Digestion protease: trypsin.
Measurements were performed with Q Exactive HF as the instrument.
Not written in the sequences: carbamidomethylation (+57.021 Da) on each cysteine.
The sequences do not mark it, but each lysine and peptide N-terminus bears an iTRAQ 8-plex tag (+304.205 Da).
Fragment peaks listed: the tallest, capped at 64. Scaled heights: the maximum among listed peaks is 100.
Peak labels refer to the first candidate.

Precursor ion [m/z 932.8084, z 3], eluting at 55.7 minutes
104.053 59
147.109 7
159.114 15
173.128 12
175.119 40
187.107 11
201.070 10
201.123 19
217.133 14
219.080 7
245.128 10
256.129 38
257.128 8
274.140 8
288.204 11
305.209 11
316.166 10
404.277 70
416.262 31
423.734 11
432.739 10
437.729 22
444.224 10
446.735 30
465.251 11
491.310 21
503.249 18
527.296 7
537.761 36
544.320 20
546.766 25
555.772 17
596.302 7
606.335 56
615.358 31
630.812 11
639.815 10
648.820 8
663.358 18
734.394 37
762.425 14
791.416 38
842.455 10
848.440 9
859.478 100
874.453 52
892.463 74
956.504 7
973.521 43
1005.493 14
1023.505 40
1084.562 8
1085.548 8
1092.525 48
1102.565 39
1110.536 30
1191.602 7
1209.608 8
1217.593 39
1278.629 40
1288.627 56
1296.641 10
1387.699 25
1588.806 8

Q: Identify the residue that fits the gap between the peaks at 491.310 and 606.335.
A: Between the peaks lies a gap of 115.025, matching asparagine (N) with deamidation, for which the residue mass is 115.027.

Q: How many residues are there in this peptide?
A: 25 residues.

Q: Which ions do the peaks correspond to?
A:
175.119  y1 +R
288.204  y2 +L
416.262  y4 +GA
544.320  y5 +Q
615.358  y6 +A
762.425  y7 +F
859.478  y8 +P
973.521  y9 +N
1102.565  y10 +E
1217.593  y11 +D
1288.627  y12 +A
1387.699  y13 +V
404.277  b1 +V
491.310  b2 +S
606.335  b3 +N[Deamidated]
663.358  b4 +G
734.394  b5 +A
791.416  b6 +G
892.463  b7 +T
1023.505  b8 +M
1110.536  b9 +S
1209.608  b10 +V
1296.641  b11 +S
527.296  y5-NH3
842.455  y8-NH3
956.504  y9-NH3
1084.562  y10-H2O
1085.548  y10-NH3
874.453  b7-H2O
1005.493  b8-H2O
1092.525  b9-H2O
1191.602  b10-H2O
1278.629  b11-H2O
159.114  int(SV-CO)
173.128  int(SL-CO)
187.107  int(SV)
201.070  int(MS-H2O)
201.123  int(SL)
217.133  int(PF-CO)
219.080  int(MS)
245.128  int(PF)
256.129  int(SVS-H2O)
274.140  int(SVS)
316.166  int(PFA)
444.224  int(PFAQ)
104.053  Imm-M

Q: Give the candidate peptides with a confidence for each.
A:
* VSN[Deamidated]GAGTMSVSLVADENPFAQGALR, 0.99

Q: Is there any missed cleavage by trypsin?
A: Missed cleavages: none.

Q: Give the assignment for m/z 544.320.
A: m/z: 544.320 | Ion: y5 | Description: the last 5 residues (QGALR), charge 1+

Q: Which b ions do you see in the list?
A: b1, b2, b3, b4, b5, b6, b7, b8, b9, b10 and b11.